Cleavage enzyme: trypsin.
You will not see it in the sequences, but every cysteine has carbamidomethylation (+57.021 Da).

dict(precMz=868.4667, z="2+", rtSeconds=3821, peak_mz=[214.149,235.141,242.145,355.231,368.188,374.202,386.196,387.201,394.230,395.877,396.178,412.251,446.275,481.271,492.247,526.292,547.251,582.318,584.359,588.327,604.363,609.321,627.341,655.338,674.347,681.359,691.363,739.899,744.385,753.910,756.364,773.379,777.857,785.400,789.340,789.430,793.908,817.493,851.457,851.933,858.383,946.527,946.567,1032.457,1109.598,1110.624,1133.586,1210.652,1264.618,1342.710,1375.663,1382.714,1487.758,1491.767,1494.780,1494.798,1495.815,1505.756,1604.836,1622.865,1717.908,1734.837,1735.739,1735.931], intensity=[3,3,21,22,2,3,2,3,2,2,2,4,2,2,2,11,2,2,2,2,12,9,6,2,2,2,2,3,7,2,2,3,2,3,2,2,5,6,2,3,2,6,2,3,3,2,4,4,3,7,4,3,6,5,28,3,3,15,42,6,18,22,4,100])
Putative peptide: IQIGNTYEGRPIYVL
Probability correct: 99%
PTMs: none | Chemical formula: C80H126N20O23 | Theoretical neutral mass: 1734.9305 Da | Cleavages seen: 12 of 14 | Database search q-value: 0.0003 | From protein: Carboxypeptidase A1 (CPA1, P15085) | Order taken from the database: G9-R10, P11-I12
Fragment matches: 394.23 is y3; 604.36 is y5; 817.49 is y7; 946.53 is y8; 1109.60 is y9; 1210.65 is y10; 691.36 is y12²⁺; 1494.80 is y13; 1622.87 is y14; 242.15 is b2; 355.23 is b3; 412.25 is b4; 526.29 is b5; 627.34 is b6; 1342.71 is b12; 1505.76 is b13; 1604.84 is b14; 609.32 is b6-H2O; 773.38 is b7-NH3; 1487.76 is b13-H2O; 744.39 is b13-H2O²⁺; 793.91 is b14-H2O²⁺; 1735.93 is p; 374.20 is int. PIY